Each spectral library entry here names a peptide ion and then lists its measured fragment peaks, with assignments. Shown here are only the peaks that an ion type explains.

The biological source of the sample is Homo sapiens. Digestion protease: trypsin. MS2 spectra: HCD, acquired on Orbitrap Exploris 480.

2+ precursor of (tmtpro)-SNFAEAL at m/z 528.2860
120.081 100 = Imm-F
173.092 5 = internal-AE-CO
183.077 5 = internal-AE-H2O
185.129 2 = y2-H2O+
201.087 12 = internal-AE
203.139 18 = y2+
305.215 13 = tag ion
364.254 2 = a1+
392.247 13 = b1+
478.295 4 = a2+
488.279 6 = b2-H2O+
506.290 87 = b2+
625.363 27 = a3+
635.348 2 = b3-H2O+
653.358 64 = b3+
696.400 5 = a4+
724.396 18 = b4+
825.444 3 = a5+
853.439 7 = b5+
Estimated confidence: strong, 90%

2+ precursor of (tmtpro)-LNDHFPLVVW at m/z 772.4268
110.071 87 = Imm-H
120.081 32 = Imm-F
183.149 34 = internal-PL-CO
205.097 9 = y1+
211.144 47 = internal-PL
245.129 5 = internal-FP
285.137 5 = internal-HF
304.166 8 = y2+
310.213 20 = internal-PLV
418.299 10 = b1+
457.246 5 = b5-H2O++
466.252 34 = b5++
514.778 8 = b6++
532.342 11 = b2+
571.323 8 = b7++
647.369 100 = b3+
756.434 17 = a4+
766.420 8 = b4-H2O+
784.427 55 = b4+
903.503 16 = a5+
931.498 18 = b5+
Estimated confidence: very strong, 99%

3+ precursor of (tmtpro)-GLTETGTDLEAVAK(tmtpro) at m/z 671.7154
141.066 9 = internal-TG-H2O
143.118 12 = internal-AV-CO
159.076 11 = internal-TG
171.113 4 = internal-AV
201.087 6 = internal-EA
201.123 16 = internal-DL-CO
213.087 4 = internal-TE-H2O
215.139 4 = internal-LT
217.082 5 = internal-TD
229.118 8 = internal-DL
231.098 4 = internal-TE
243.134 13 = internal-LE
256.093 13 = internal-GTD-H2O
274.103 6 = internal-GTD
305.214 15 = tag ion
358.162 4 = internal-DLE
362.236 12 = b1+
375.151 13 = internal-TGTD
447.324 5 = a2+
451.320 58 = y1+
475.320 30 = b2+
522.357 100 = y2+
548.373 4 = a3+
558.357 9 = b3-H2O+
576.367 31 = b3+
621.425 28 = y3+
677.416 7 = a4+
687.399 5 = b4-H2O+
692.462 26 = y4+
705.410 72 = b4+
778.465 4 = a5+
788.446 5 = b5-H2O+
806.457 28 = b5+
821.503 6 = y5+
863.479 13 = b6+
946.516 5 = b7-H2O+
964.525 8 = b7+
1061.547 6 = b8-H2O+
1079.554 58 = b8+
Estimated confidence: very strong, 99%

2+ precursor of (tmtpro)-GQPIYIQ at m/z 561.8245
136.076 41 = Imm-Y
147.077 52 = y1+
183.149 18 = internal-PI-CO
211.144 3 = internal-PI
243.134 1 = y2-NH3+
249.160 8 = internal-IY-CO
260.161 11 = y2+
277.155 1 = internal-IY
305.215 3 = tag ion
362.236 13 = b1+
462.300 12 = a2+
473.269 2 = b2-NH3+
490.295 100 = b2+
559.352 1 = a3+
587.347 7 = b3+
672.436 15 = a4+
700.432 25 = b4+
835.499 4 = a5+
863.495 4 = b5+
Estimated confidence: very strong, 99%